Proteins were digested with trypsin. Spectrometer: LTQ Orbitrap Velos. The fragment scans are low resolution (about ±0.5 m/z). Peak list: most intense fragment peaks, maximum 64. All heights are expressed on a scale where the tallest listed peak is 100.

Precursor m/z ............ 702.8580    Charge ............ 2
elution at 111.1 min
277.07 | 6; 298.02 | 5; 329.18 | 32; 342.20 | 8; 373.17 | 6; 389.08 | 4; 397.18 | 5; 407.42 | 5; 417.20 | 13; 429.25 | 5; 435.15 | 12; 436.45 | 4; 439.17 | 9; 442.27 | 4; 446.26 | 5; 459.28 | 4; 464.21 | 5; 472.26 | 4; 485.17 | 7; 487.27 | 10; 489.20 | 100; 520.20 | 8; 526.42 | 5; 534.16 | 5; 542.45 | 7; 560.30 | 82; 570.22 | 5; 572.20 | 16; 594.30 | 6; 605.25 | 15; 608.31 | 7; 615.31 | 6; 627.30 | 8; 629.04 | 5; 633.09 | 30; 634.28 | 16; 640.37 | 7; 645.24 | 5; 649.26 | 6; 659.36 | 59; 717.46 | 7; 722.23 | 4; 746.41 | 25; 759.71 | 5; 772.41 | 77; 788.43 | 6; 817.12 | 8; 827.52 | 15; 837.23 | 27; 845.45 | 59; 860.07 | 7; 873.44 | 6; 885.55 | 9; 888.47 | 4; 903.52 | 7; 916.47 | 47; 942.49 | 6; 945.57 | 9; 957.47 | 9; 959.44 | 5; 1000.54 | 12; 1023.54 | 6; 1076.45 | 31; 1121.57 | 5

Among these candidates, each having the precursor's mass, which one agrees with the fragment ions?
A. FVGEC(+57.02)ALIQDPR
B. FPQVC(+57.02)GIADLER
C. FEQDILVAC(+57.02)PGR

C.

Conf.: high
Peak annotations:
y3 329.18
y4 489.20
y5 560.30
y6 659.36
y7 772.41
y8 885.55
y9 1000.54
b2 277.07
b4 520.20
b5 633.09
b6 746.41
b7 845.45
b8 916.47
b9 1076.45
y4-NH3 472.26
b5-H2O 615.31
b7-H2O 827.52
a5 605.25
a8 888.47
b5 isotope 634.28